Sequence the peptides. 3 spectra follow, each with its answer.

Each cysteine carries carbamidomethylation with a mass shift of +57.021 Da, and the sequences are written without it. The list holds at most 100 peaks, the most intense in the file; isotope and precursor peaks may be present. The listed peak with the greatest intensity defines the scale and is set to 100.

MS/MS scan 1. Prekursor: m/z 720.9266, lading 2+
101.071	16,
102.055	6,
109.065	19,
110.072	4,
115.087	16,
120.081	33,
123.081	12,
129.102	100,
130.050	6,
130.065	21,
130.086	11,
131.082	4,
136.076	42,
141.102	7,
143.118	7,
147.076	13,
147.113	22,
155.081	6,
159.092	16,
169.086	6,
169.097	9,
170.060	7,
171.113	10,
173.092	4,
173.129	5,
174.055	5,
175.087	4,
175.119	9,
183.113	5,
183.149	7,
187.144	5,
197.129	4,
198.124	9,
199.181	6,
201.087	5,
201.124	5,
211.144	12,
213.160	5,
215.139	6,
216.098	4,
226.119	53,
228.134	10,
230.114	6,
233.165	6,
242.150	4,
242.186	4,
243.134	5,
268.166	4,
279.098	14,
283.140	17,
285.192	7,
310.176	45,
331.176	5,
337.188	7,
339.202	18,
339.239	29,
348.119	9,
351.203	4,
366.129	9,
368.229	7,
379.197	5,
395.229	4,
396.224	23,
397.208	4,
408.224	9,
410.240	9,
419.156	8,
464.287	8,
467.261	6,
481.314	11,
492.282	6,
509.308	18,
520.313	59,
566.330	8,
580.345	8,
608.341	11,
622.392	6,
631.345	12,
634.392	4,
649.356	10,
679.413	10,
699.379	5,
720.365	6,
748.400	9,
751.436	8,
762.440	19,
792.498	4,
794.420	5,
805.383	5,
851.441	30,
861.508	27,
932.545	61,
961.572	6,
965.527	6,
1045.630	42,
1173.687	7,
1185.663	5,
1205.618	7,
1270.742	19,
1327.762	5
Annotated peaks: 310.176 [y2], 520.313 [y4], 649.356 [y5], 762.440 [y6], 861.508 [y7], 932.545 [y8], 1045.630 [y9], 1173.687 [y10], 1270.742 [y11], 1327.762 [y12], 171.113 [b2], 268.166 [b3], 396.224 [b4], 509.308 [b5], 580.345 [b6], 679.413 [b7], 792.498 [b8], 631.345 [y5-H2O], 379.197 [b4-NH3], 492.282 [b5-NH3], 143.118 [a2], 368.229 [a4], 481.314 [a5], 283.140 [internal-GPQ], 339.202 [internal-PQL], 339.239 [internal-PIK], 410.240 [internal-PQLA], 622.392 [internal-PQLAVI], 101.071 [imm(Q)], 102.055 [imm(E)], 136.076 [imm(Y)]
ID: LGPQLAVIEPIKY - 99%
Modified residues: none
Theoretical neutral mass: 1439.8388 Da
Matched intensity: 44%
Bonds covered: 10 of 12
Order not shown by the fragments: P10-I11, K12-Y13

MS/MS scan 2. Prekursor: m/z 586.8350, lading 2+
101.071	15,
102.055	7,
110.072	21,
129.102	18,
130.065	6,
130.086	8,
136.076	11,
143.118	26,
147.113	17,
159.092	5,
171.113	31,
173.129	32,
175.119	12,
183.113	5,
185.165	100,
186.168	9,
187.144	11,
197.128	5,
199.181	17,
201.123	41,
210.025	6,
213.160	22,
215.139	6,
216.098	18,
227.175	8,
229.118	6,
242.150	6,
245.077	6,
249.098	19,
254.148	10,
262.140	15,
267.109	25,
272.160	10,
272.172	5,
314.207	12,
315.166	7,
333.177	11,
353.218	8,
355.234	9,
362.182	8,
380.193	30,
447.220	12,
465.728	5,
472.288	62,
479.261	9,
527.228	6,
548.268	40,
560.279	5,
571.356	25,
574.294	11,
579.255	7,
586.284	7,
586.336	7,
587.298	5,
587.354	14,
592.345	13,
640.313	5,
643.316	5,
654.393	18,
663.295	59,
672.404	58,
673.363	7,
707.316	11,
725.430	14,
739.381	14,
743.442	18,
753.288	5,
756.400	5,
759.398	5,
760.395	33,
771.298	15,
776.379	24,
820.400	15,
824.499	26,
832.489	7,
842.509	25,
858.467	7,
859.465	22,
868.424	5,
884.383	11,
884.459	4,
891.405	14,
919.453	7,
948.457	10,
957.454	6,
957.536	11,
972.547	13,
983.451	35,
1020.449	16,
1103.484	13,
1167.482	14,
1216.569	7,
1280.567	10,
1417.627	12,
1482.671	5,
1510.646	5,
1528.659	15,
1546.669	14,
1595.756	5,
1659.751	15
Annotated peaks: 175.119 [y1], 574.294 [y5], 673.363 [y6], 760.395 [y7], 859.465 [y8], 972.547 [y9], 201.123 [b2], 314.207 [b3], 183.113 [b2-H2O], 173.129 [a2], 101.071 [imm(Q)]
ID: TVIVSVSPQSR - 90%
Modified residues: none
Theoretical neutral mass: 1171.6561 Da
Matched intensity: 13%
Bonds covered: 6 of 10
Order not shown by the fragments: T1-V2, S7-S10

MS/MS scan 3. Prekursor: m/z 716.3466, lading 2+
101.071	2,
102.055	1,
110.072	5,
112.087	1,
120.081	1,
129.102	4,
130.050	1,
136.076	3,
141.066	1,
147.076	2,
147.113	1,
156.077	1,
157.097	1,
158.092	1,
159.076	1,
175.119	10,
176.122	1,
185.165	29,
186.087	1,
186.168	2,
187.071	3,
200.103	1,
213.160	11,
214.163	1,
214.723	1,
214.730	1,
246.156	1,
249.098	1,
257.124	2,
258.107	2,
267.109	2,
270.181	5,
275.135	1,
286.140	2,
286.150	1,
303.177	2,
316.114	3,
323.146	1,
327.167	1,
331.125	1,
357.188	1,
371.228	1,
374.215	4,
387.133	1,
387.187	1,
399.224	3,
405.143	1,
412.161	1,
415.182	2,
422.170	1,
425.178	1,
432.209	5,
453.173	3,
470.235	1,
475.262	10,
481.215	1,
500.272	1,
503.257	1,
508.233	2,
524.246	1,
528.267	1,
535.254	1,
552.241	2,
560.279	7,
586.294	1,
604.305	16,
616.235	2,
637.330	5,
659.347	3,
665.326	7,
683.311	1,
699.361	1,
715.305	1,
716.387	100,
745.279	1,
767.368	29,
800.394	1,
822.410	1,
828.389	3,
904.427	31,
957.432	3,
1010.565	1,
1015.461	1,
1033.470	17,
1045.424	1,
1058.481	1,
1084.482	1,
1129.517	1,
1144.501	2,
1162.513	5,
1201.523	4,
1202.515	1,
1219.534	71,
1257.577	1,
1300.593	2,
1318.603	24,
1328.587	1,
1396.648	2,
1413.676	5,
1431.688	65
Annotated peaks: 175.119 [y1], 303.177 [y2], 374.215 [y3], 475.262 [y4], 604.305 [y5], 767.368 [y6], 904.427 [y7], 1033.470 [y8], 1162.513 [y9], 1219.534 [y10], 1318.603 [y11], 213.160 [b2], 270.181 [b3], 399.224 [b4], 528.267 [b5], 665.326 [b6], 828.389 [b7], 957.432 [b8], 1058.481 [b9], 1129.517 [b10], 1257.577 [b11], 158.092 [y1-NH3], 286.150 [y2-NH3], 357.188 [y3-NH3], 586.294 [y5-H2O], 1015.461 [y8-H2O], 508.233 [y8-H2O^2+], 1144.501 [y9-H2O], 1201.523 [y10-H2O], 1300.593 [y11-H2O], 185.165 [a2], 371.228 [a4], 500.272 [a5], 637.330 [a6], 800.394 [a7], 1431.688 [precursor], 129.102 [internal-VG-CO], 157.097 [internal-VG], 159.076 [internal-GE-CO], 187.071 [internal-GE], 200.103 [internal-AQ], 249.098 [internal-EH-H2O], 267.109 [internal-EH], 286.140 [internal-VGE], 316.114 [internal-GEE], 415.182 [internal-VGEE], 453.173 [internal-GEEH], 101.071 [imm(Q)], 102.055 [imm(E)], 110.072 [imm(H)], 112.087 [imm(R-NH3)], 136.076 [imm(Y)], 176.122 [y1 13C], 186.168 [a2 13C], 214.163 [b2 13C]
ID: IVGEEHYETAQR - 99%
Modified residues: none
Theoretical neutral mass: 1430.6790 Da
Matched intensity: 72%
Bonds covered: 11 of 11
Order not shown by the fragments: none

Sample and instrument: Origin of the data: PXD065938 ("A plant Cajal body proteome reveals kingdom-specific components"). The sample under study is from Nicotiana benthamiana. The study isolates plant Cajal bodies from Nicotiana benthamiana leaves by fluorescence-activated nuclei and particle sorting of coilin-GFP-labelled particles and profiles them by label-free proteomics against nuclear input and negative-control samples. TurboID proximity labelling with Cajal body proteins as baits, against free TurboID, complements the isolated proteome. The deposited runs are search-engine peak list partitions, each pooling spectra from all samples of one experiment. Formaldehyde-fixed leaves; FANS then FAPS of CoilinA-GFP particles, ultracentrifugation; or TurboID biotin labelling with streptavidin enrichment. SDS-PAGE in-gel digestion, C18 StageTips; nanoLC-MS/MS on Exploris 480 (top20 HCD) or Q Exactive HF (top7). The digesting enzyme was trypsin. The peak lists were processed by MaxQuant, which moves fragments of known charge to their 1+ m/z.